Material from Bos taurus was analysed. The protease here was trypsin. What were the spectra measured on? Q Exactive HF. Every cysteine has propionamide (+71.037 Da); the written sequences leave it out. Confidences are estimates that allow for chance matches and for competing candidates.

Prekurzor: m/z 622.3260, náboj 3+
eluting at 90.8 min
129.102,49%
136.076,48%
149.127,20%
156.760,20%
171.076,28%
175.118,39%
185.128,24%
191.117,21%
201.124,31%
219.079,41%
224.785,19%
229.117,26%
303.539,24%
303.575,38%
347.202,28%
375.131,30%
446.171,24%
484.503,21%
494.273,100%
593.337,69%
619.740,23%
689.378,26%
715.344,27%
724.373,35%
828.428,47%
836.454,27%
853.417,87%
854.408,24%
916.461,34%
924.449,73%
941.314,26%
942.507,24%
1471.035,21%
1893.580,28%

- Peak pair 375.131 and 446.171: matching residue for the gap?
  Measured gap 71.040 versus residue mass 71.037: a match to alanine (A).

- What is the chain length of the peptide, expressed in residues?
  The peptide is 17 residues long.

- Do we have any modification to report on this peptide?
  Modifications to report: none.

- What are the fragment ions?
  175.118 (y1), 185.128 (int AL), 219.079 (a2), 347.202 (y3), 375.131 (b3), 446.171 (b4), 494.273 (y4), 593.337 (y5), 715.344 (b7), 724.373 (y6), 828.428 (b8), 853.417 (y7), 924.449 (y8)

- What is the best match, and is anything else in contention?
  1) DMQALGVLLAEMVFATR (almost certain, 99%)